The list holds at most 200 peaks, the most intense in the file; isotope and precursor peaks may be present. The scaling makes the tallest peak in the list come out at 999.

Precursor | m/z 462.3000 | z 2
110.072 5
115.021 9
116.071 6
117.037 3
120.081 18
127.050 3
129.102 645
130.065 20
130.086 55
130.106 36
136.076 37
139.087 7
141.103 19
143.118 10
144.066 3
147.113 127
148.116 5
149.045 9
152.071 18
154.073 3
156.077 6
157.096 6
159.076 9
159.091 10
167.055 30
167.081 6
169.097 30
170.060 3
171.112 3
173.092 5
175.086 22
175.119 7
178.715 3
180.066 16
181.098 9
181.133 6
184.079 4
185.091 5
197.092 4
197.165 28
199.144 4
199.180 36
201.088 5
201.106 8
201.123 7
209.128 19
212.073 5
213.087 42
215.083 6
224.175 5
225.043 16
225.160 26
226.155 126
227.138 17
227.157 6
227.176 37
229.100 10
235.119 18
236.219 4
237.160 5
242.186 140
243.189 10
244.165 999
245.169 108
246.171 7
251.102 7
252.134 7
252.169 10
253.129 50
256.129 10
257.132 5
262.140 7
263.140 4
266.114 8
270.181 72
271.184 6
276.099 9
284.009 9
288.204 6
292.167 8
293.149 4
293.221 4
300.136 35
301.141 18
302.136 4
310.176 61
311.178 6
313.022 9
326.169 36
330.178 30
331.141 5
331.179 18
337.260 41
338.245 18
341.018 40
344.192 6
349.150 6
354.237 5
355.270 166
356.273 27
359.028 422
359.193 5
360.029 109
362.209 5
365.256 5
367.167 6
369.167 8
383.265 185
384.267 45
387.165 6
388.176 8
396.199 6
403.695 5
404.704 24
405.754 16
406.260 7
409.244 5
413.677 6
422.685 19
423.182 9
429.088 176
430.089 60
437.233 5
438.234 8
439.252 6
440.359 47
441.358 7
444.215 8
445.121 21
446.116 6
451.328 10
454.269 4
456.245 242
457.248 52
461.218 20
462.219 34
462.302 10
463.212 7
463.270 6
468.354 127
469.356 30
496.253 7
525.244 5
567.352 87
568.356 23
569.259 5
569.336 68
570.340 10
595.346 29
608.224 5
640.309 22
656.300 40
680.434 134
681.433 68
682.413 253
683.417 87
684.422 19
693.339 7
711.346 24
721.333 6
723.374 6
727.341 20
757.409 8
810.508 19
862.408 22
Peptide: LKLIPDPK
Certainty: 0.99
Also possible: none close
Calculated monoisotopic mass: 922.5852 Da; Intensity explained: 60%; Order not fixed by the main ion series: none
Assignments: y1+ (147.113); y2+ (244.165); y3+ (359.193); y4+ (456.245); y6+ (682.413); y7+ (810.508); y7++ (405.754); b2+ (242.186); b3+ (355.270); b4+ (468.354); b6+ (680.434); y1-H2O+ (129.102); y1-NH3+ (130.086); y2-H2O+ (226.155); y2-NH3+ (227.138); y4-H2O+ (438.234); b2-H2O+ (224.175); b2-NH3+ (225.160); b3-H2O+ (337.260); b3-NH3+ (338.245); b4-NH3+ (451.328); a4+ (440.359); precursor++ (462.302); int. PD-CO (185.091); int. LI-CO (199.180); int. PD (213.087); int. LI (227.176); int. IPD (326.169); int. LIPD (439.252); y1-H2O+ iso1 (130.106); y1+ iso1 (148.116); y2-H2O+ iso1 (227.157); b2+ iso1 (243.189); y2+ iso1 (245.169); y2+ iso2 (246.171); b3+ iso1 (356.273); y4+ iso1 (457.248); b4+ iso1 (469.356); b6+ iso1 (681.433); y6+ iso1 (683.417); y6+ iso2 (684.422)

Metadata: The sample under study is from Homo sapiens. Digest: trypsin. The fragments were produced by HCD.